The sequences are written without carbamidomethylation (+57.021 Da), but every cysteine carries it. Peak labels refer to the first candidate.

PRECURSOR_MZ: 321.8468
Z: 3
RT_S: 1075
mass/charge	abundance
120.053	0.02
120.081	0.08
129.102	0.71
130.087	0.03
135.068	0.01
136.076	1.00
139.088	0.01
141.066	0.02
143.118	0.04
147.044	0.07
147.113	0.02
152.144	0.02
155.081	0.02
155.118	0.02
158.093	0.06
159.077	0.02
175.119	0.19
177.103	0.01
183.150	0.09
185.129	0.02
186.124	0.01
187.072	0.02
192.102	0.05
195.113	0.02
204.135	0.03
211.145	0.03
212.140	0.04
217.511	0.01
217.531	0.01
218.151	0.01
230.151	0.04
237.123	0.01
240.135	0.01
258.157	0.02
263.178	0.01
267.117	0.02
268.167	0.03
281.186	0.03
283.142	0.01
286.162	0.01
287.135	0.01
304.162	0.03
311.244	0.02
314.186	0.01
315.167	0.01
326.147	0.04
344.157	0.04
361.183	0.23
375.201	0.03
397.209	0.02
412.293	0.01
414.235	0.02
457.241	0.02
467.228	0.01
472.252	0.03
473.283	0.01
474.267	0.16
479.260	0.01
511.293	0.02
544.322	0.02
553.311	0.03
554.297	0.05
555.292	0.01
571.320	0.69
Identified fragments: Y immonium = 136.076; y(5) = 571.320; y(3) = 361.183; y(1) = 175.119; y(4) = 474.267; internal PL-CO = 183.150; y(1)-NH3 = 158.093; y(5)-NH3 = 554.297; internal TK = 230.151; y(3)-NH3 = 344.157; internal TK-H2O = 212.140; internal PL = 211.145; y(2) = 304.162; b(3)-H2O = 375.201; b(4)-H2O = 472.252; y(5)-H2O = 553.311; internal PLG = 268.167; y(4)-NH3 = 457.241; internal GE = 187.072; internal GE-CO = 159.077; internal PLGE = 397.209; a(2) = 237.123; y(5)^2 = 286.162; y(2)-NH3 = 287.135
Proposed sequence: YTKPLGER (99%)
Molecular formula: C43H70N12O13; Calculated mass: 962.5185 Da; Precursor mass error: +0.0 ppm; Explained intensity: 65%; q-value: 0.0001; Taxon: Proteus mirabilis; Neutral mass: 962.519 Da

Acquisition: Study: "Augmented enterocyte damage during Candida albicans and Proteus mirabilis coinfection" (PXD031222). Species listed for the study: Candida albicans and Proteus mirabilis HI4320. Sample conditions: strain: HI4320; medium: KBM cell culture medium; treatment: none (unconditioned medium); time: 5 h. Digested with trypsin. Instrument of acquisition: Q Exactive HF.